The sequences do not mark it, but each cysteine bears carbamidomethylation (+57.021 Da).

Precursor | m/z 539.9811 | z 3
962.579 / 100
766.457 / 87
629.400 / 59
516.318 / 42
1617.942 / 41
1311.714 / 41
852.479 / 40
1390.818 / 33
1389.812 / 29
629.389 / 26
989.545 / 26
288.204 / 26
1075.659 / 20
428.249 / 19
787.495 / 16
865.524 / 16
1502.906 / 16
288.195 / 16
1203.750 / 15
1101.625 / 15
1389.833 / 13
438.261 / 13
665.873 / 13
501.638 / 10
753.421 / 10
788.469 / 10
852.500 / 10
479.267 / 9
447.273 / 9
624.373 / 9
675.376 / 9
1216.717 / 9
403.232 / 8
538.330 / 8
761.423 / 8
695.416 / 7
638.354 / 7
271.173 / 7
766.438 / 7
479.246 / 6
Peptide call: DLGEKLPVHLIDLR (confidence 99%)
Modified residues: none; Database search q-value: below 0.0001; Neutral mass: 1616.921 Da
Fragment assignments: y2 288.204, y3 403.232, y4 516.318, y5 629.400, y6 766.457, y7 865.524, y8 962.579, y9 1075.659, y9++ 538.330, y10 1203.750, y12 1389.812, y12++ 695.416, y13 1502.906, y13+++ 501.638, b7 753.421, b8 852.479, b9 989.545, b12++ 665.873, y2-NH3 271.173, b6-H2O 638.354, precursor 1617.942, int(LGEK) 428.249, int(LPVH) 447.273, y12 iso1 1390.818

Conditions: Derived from Chryseobacterium nematophagum. Conditions of this sample: material: culture supernatant (secreted proteins); genotype: wild type; time: overnight culture; extract: TCA precipitation. Enzyme used for proteolysis: trypsin. The measurements were made on timsTOF HT.